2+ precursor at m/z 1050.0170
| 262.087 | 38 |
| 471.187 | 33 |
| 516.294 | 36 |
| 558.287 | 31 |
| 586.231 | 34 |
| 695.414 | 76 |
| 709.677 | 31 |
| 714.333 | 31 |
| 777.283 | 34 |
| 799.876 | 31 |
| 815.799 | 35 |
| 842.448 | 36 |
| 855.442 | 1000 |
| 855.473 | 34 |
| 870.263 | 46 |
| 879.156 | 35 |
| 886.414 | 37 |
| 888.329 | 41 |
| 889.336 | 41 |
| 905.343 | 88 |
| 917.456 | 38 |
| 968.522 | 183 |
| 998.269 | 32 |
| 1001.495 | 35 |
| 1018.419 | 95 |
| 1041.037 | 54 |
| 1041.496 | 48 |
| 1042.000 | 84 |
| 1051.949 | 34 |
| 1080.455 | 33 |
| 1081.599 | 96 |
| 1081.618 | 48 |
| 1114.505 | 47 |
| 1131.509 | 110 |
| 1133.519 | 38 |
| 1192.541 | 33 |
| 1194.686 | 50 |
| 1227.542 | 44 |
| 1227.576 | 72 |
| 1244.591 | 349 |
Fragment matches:
- 516.29: y4+
- 855.44: y7+
- 968.52: y8+
- 1081.62: y9+
- 1194.69: y10+
- 777.28: b7+
- 905.34: b8+
- 1018.42: b9+
- 1131.51: b10+
- 1244.59: b11+
- 888.33: b8-NH3+
- 1114.51: b10-NH3+
- 1227.58: b11-NH3+
- 1041.50: parent-NH3++
- 262.09: internal-SC[Propionamide]
- 889.34: b8-NH3+ 13C
- 1042.00: parent-NH3++ 13C
Top candidate: TNDANSC[Propionamide]QIIIPQNQVNR (very likely)
Modifications: propionamide on C7
Formula: C85H143N29O31S
Precursor error: -1.5 ppm
Share of listed intensity explained: 72%
Bonds covered: 6 of 17
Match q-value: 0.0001
Precursor neutral mass: 2098.019 Da
Order not fixed by the main ion series: T1-C7, P12-N14, Q15-R18

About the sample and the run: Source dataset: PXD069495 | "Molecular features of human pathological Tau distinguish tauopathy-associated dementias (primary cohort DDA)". Sample species: Homo sapiens. Conditions of this sample: material: cerebral cortex; clinical group: Alzheimer disease; extract: sarkosyl-insoluble fraction. The digesting enzyme was trypsin. Acquired on timsTOF Pro.